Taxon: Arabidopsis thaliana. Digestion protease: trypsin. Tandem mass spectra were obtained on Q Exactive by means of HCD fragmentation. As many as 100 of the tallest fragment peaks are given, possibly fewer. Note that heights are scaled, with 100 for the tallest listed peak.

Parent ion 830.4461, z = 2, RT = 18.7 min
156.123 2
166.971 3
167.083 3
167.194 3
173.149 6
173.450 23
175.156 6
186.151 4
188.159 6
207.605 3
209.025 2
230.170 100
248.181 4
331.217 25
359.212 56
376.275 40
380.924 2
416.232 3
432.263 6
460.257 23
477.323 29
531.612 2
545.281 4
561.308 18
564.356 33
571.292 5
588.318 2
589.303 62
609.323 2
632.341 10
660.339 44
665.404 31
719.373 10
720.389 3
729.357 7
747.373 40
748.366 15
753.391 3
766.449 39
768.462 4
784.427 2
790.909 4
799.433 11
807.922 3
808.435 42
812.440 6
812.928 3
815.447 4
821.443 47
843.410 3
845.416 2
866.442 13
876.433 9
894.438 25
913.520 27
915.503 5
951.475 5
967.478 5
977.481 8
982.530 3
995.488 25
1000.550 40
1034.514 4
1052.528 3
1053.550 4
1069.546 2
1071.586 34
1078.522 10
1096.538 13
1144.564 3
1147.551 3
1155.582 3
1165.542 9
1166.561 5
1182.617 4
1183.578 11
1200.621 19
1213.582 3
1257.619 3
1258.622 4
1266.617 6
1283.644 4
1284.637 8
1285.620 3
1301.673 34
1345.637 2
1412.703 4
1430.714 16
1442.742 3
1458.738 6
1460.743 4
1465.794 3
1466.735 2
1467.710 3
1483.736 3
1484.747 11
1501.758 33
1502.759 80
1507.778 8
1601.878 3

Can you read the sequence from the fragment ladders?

From precursor m/z 830.4461 and charge 2+, the neutral mass comes to 1658.878 Da.

Starting from water plus a proton (19.018), the y series reads from the C-terminus:
y1 376.275: +357.257 = K(+229.16)
y2 477.323: +101.048 = T
y3 564.356: +87.033 = S
y4 665.404: +101.048 = T
y5 766.449: +101.045 = T
y6 913.520: +147.071 = F
y7 1000.550: +87.030 = S
y8 1071.586: +71.036 = A
y9 1200.621: +129.035 = E
y10 1301.673: +101.052 = T
MH+ exceeds the last y ion by 358.21, corresponding to E with the terminal +229.16

The b ions, taken from the N-terminus, build up from a proton (1.007):
b1 359.212: +358.205 = E with the terminal +229.16
b2 460.257: +101.045 = T
b3 589.303: +129.046 = E
b4 660.339: +71.036 = A
b5 747.373: +87.034 = S
b6 894.438: +147.065 = F
b7 995.488: +101.050 = T
b8 1096.538: +101.050 = T
b9 1183.578: +87.040 = S
Last b -> MH+ - H2O (whole peptide): 458.30 = a gap that may be K(+229.16) + T (this step gives no order)

Peptide: [TMT6plex]-ETEASFTTSTK[TMT6plex] | calculated mass: 1658.877 Da.

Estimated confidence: 99%
Identified fragments:
| m/z | ion |
|---|---|
| 230.170 | whole tag |
| 331.217 | a1 |
| 359.212 | b1 |
| 376.275 | y1 |
| 432.263 | a2 |
| 460.257 | b2 |
| 477.323 | y2 |
| 561.308 | a3 |
| 564.356 | y3 |
| 571.292 | b3-18 |
| 589.303 | b3 |
| 632.341 | a4 |
| 660.339 | b4 |
| 665.404 | y4 |
| 719.373 | a5 |
| 729.357 | b5-18 |
| 747.373 | b5 |
| 766.449 | y5 |
| 821.443 | prec-18^2+ |
| 866.442 | a6 |
| 876.433 | b6-18 |
| 894.438 | b6 |
| 913.520 | y6 |
| 977.481 | b7-18 |
| 982.530 | y7-18 |
| 995.488 | b7 |
| 1000.550 | y7 |
| 1071.586 | y8 |
| 1078.522 | b8-18 |
| 1096.538 | b8 |
| 1182.617 | y9-18 |
| 1183.578 | b9 |
| 1200.621 | y9 |
| 1266.617 | b10-18 |
| 1301.673 | y10 |